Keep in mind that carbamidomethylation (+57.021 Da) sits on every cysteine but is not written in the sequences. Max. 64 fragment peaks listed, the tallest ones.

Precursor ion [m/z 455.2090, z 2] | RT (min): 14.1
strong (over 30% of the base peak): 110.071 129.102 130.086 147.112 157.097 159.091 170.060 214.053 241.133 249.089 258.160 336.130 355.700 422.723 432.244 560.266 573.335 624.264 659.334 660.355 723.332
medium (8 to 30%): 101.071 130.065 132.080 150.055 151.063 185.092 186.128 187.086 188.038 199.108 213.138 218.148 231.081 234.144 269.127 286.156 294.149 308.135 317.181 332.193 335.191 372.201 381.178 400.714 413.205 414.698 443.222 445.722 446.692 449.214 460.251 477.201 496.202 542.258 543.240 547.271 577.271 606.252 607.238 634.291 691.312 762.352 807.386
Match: WVQDSM[Oxidation]K
Confidence: confident
PTMs: oxidation on M6
Chemical formula: C39H60N10O13S
Share of listed intensity explained: 39%
Backbone bonds with an ion: 6 of 6
Protein: Eotaxin (CCL11, P51671)
Location: 80-86
Observed mass: 908.403 Da
Peak labels: 147.112 [y1] | 294.149 [y2] | 381.178 [y3] | 496.202 [y4] | 624.264 [y5] | 723.332 [y6] | 286.156 [b2] | 129.102 [y1-H2O] | 130.086 [y1-NH3] | 317.181 [y3-CH4SO] | 560.266 [y5-CH4SO] | 606.252 [y5-H2O] | 607.238 [y5-NH3] | 659.334 [y6-CH4SO] | 258.160 [a2] | 446.692 [precursor-NH3^2+] | 101.071 [Imm-Q] | 159.091 [Imm-W]

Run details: Species sampled: Homo sapiens. Peptides were produced with trypsin as the protease. Fragmentation by HCD.